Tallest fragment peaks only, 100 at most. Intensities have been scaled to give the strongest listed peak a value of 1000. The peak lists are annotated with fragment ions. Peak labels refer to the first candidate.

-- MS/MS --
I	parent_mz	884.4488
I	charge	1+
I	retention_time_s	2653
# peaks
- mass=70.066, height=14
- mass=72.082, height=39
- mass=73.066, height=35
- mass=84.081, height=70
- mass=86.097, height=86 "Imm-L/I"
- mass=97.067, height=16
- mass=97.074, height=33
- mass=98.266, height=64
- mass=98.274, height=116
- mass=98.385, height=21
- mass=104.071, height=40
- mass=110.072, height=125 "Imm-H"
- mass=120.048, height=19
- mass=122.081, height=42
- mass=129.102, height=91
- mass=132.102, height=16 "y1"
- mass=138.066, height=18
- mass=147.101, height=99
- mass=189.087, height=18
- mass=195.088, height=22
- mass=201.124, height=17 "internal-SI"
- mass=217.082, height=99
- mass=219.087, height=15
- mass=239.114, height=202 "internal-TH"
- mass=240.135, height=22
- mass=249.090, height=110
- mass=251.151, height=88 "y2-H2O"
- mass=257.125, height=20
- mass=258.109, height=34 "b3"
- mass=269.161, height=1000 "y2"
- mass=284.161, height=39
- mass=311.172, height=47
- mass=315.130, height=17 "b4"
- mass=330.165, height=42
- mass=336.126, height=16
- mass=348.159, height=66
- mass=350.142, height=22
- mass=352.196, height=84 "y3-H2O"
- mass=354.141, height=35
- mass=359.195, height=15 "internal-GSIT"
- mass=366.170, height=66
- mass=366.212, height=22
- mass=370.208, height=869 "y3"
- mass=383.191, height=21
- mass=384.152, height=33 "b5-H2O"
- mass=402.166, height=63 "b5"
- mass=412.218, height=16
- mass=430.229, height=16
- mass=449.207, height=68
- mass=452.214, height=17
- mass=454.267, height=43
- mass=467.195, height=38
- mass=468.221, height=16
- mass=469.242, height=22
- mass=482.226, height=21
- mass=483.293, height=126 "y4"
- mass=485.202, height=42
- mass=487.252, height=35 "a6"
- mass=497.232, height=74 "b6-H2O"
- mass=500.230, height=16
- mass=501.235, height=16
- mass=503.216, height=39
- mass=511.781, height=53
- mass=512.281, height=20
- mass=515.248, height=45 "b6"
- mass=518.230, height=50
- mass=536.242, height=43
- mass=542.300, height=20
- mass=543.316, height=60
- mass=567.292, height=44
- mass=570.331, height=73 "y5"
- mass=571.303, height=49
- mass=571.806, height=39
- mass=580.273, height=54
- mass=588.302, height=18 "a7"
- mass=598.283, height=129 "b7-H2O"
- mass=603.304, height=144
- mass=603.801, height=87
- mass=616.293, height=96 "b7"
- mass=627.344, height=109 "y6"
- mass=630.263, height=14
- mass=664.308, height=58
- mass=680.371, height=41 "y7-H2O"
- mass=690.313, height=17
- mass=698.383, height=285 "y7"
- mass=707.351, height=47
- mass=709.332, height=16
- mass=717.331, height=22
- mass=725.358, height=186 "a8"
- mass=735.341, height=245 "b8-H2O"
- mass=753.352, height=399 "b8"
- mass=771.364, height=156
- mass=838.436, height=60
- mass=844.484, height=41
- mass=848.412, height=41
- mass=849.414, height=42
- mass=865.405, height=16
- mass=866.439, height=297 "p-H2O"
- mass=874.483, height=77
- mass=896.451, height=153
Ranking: {"GEAGSITHL": "very high, 99%"}
Mods: none; Calculated monoisotopic mass: 883.4399 Da; Precursor mass error: +1.8 ppm; Share of listed intensity explained: 60%; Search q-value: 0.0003; Observed mass: 883.442 Da; Order taken from the database: G1-E2

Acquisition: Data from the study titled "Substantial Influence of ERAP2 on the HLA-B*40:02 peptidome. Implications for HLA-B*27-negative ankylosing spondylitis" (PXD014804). The sample derives from Homo sapiens. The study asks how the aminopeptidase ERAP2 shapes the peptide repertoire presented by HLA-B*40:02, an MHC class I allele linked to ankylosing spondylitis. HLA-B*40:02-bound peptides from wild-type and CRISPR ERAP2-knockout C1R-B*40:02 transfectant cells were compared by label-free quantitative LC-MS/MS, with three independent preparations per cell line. Sample conditions: strain: HMy2.C1R transfected with HLA-B*40:02; material: B lymphoblastoid cells; extract: HLA class I-bound peptides (W6/32 immunoaffinity, acid elution). No enzymatic digestion preceded the measurement of these peptides. Mass spectrometer: Q Exactive. Fragmentation method: HCD.